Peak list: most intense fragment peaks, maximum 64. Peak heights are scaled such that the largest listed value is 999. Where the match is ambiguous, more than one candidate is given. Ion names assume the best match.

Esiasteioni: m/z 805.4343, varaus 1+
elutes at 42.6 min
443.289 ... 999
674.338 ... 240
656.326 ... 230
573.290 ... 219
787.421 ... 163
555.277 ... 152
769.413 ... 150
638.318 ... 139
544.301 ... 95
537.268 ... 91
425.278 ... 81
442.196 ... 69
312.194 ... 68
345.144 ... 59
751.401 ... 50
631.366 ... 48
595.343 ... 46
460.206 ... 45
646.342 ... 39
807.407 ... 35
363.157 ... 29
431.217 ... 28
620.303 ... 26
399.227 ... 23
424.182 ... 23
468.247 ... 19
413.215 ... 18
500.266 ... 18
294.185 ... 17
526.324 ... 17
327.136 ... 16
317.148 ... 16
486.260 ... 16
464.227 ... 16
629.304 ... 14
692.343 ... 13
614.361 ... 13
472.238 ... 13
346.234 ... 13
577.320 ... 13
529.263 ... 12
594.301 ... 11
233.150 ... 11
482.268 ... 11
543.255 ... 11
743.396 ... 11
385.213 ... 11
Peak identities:
  233.150 y2
  346.234 y3
  443.289 y4
  631.366 y6
  363.157 b4
  460.206 b5
  573.290 b6
  674.338 b7
  425.278 y4-18
  526.324 y5-18
  345.144 b4-18
  442.196 b5-18
  555.277 b6-18
  656.326 b7-18
  646.342 a7
  787.421 prec-18
  294.185 TPL-18 internal
  312.194 TPL internal
  399.227 STPL internal
Leading candidate: SSSTPLTL
Assignment confidence: very high
Molecular formula: C34H60N8O14 | Theoretical neutral mass: 804.4229 Da | Precursor error: +5.1 ppm | Explained intensity: 73% | Precursor neutral mass: 804.427 Da | Residues whose order the peaks leave open: S3-T4

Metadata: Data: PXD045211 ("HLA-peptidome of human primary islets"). The sample originates from Homo sapiens. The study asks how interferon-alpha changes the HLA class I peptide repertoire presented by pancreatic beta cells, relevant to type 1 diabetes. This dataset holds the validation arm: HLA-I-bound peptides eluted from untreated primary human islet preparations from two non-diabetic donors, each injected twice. Islets lysed by bead beating in IGEPAL buffer; HLA-I complexes immunoprecipitated with W6/32 beads, peptides acid-eluted, 5 kDa filtered, C18 cleaned; nanoElute Aurora C18 60 min gradient on timsTOF SCP, DDA-PASEF. The sample: material: pancreatic islets; clinical group: non-diabetic donor; treatment: none (untreated); extract: HLA class I-bound peptides (W6/32 immunoprecipitation). The peptides under study were measured in the absence of a protease digestion step. MS/MS acquired on timsTOF SCP.